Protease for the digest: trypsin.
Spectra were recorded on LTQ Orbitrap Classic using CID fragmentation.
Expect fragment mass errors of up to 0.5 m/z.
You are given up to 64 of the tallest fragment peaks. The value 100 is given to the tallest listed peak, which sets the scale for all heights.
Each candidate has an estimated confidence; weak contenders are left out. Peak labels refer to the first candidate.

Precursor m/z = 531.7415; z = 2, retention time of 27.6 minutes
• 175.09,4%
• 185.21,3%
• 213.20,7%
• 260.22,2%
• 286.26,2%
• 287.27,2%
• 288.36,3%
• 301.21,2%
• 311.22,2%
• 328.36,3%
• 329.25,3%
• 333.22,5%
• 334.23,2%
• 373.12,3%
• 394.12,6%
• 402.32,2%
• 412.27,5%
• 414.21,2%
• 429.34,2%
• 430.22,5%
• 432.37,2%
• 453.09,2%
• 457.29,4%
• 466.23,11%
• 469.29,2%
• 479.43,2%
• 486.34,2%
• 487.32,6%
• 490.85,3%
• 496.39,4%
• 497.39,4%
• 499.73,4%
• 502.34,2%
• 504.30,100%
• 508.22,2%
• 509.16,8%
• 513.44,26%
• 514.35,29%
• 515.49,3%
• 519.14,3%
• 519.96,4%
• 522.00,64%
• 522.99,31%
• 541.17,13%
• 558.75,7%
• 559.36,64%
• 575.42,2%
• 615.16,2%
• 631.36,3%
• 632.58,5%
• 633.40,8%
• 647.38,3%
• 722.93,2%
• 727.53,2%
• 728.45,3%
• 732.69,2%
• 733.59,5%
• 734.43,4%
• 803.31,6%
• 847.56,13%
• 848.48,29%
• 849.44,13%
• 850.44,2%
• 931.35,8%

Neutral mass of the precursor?
The value is 1061.468 Da, the product of (m/z − 1.00728) and 2.

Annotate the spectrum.
260.22 -> y2; 301.21 -> a3; 311.22 -> b3-18; 329.25 -> b3; 412.27 -> b4-18; 430.22 -> b4; 487.32 -> y4-17; 504.30 -> y4; 541.17 -> b5-18; 559.36 -> b5; 633.40 -> y5; 803.31 -> b7; 931.35 -> b8

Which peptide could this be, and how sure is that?
1) EQATEPM(+15.99)QI | 0.99

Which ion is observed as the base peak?
That's y4 at m/z 504.30, in other words the last 4 residues (PMQI), charge 1+.

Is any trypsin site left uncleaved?
None present.

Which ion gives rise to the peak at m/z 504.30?
The ion at m/z 504.30 is y4, corresponding to the last 4 residues (PMQI), charge 1+.